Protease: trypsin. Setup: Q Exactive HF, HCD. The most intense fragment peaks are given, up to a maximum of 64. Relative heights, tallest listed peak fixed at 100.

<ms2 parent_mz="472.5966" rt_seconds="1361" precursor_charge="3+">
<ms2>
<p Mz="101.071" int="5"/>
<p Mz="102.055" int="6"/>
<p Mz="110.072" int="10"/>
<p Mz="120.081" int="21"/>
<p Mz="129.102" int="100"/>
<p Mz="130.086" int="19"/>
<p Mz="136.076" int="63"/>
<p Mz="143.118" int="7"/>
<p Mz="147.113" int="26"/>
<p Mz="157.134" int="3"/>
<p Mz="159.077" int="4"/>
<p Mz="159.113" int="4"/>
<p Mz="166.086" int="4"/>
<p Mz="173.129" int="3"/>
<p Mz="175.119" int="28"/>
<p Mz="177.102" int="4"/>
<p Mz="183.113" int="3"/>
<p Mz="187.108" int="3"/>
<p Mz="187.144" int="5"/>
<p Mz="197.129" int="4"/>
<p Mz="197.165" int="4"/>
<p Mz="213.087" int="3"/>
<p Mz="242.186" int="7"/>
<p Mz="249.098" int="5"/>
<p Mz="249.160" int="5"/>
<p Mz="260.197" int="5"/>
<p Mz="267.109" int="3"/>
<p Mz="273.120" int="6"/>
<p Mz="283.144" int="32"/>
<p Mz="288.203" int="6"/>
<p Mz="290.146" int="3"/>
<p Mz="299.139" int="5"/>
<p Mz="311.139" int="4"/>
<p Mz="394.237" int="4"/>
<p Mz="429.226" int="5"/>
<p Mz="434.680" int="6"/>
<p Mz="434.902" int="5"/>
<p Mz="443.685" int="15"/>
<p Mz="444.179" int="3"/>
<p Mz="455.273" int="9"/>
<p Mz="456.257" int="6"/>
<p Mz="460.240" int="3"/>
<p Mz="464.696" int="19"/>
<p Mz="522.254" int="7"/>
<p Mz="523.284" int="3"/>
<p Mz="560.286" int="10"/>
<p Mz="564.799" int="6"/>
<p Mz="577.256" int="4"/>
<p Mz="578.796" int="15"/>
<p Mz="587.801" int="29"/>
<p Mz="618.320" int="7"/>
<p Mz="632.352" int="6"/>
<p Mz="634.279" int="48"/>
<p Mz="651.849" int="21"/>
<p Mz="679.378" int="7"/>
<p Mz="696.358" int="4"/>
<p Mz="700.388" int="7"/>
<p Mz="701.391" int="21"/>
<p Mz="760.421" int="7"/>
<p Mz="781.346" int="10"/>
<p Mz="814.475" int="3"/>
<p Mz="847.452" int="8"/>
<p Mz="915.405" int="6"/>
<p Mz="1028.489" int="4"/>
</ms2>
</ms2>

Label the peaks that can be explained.
- 147.113: y1
- 260.197: y2
- 187.144: y3++
- 394.237: y6++
- 523.284: y8++
- 587.801: y9++
- 651.849: y10++
- 434.902: y10+++
- 242.186: b2
- 522.254: b8++
- 578.796: b9++
- 129.102: y1-H2O
- 130.086: y1-NH3
- 102.055: imm. E

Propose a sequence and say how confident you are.
LKEEEEREIIK
Match confidence: confident, 99%